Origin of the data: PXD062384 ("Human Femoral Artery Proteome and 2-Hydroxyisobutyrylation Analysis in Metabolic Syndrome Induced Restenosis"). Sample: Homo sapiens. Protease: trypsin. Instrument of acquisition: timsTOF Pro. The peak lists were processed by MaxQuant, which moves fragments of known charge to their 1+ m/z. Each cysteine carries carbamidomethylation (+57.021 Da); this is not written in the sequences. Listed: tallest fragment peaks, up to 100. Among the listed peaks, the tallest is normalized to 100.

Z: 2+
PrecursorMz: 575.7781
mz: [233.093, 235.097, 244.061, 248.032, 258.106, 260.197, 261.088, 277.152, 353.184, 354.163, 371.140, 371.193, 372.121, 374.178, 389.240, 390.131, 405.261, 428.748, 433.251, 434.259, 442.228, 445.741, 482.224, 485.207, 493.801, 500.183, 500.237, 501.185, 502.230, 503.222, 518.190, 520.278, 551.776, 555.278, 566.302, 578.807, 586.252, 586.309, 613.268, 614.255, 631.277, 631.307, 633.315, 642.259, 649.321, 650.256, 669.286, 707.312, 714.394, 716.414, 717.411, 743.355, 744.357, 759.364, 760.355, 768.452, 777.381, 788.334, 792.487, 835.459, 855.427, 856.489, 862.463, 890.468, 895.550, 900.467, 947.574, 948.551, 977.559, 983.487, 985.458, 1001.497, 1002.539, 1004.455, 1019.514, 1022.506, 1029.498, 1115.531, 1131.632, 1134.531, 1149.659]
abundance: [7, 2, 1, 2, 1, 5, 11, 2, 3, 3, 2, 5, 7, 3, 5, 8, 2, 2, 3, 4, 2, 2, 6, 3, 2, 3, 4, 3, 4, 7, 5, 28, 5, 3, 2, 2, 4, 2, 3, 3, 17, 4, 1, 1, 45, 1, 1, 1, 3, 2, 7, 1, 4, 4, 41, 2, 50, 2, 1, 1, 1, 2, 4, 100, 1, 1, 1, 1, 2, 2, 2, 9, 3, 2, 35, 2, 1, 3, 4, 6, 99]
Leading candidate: MELQEMQ(deam)LK
Match probability: 50%
Other candidates: MEIQEMQ(deam)LK (50%)
Peak annotations (best match):
890.468 → y7
777.381 → y6
649.321 → y5
760.355 → y6-NH3
1019.514 → y8
520.278 → y4
631.277 → b5
261.088 → b2
1001.497 → y8-H2O
390.131 → internal-EMQ(deam)
233.093 → a2
372.121 → internal-EMQ(deam)-H2O
260.197 → y2
518.190 → internal-QEMQ(deam)
389.240 → y3
371.193 → internal-ELQ
759.364 → y6-H2O
631.307 → y5-H2O
502.230 → b4
500.237 → internal-ELQE
614.255 → b5-NH3
485.207 → b4-NH3
613.268 → b5-H2O
353.184 → internal-ELQ-H2O
374.178 → b3
1004.455 → b8
445.741 → y7²⁺
258.106 → internal-QE